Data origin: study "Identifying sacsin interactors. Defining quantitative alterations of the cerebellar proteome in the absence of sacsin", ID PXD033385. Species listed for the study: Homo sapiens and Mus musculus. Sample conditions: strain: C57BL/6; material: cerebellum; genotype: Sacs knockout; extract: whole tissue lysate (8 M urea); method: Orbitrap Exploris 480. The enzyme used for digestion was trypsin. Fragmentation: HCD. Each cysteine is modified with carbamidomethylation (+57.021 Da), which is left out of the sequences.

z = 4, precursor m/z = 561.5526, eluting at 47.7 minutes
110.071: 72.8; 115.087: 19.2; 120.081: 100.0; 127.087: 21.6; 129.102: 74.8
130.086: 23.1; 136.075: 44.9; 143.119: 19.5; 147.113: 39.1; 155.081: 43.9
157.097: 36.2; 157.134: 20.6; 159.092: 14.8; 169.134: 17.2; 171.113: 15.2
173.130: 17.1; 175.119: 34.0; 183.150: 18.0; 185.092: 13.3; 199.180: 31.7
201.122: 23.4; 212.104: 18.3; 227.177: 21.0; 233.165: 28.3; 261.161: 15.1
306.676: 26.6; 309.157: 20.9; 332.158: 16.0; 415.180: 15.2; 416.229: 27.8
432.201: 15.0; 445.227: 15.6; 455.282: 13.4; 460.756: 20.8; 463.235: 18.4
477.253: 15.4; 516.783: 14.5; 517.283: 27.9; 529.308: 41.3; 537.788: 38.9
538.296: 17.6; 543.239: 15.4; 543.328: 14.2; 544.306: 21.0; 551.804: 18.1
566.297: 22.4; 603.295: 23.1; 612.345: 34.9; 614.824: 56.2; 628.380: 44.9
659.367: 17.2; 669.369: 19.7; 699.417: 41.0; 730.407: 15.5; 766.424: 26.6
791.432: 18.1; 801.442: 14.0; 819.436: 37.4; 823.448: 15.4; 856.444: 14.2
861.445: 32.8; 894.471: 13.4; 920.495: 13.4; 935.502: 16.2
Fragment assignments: 175.119 y1, 612.345 y6, 306.676 y6 2+, 669.369 y7, 766.424 y8, 823.448 y9, 920.495 y10, 460.756 y10 2+, 537.788 y12 2+, 566.297 y13 2+, 614.824 y14 2+, 819.436 b10, 477.253 b6-H2O, 115.087 a2, 212.104 int GPG, 309.157 int PGPG
Proposed sequence: AAGPPTPGLGPVPGPGPGPGPGSVPR
Reliability: strong
Competing matches: n/a
Molecular formula: C101H159N29O29
Theoretical neutral mass: 2242.1859 Da
Share of listed intensity explained: 25%
Bonds covered: 10 of 25
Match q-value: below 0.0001
Probable second peptide in the scan: VGGPLAVLGPSR/2 at m/z 561.83, with 157.097 b2, 416.229 y4, 529.308 y5, 628.380 y6, 699.417 y7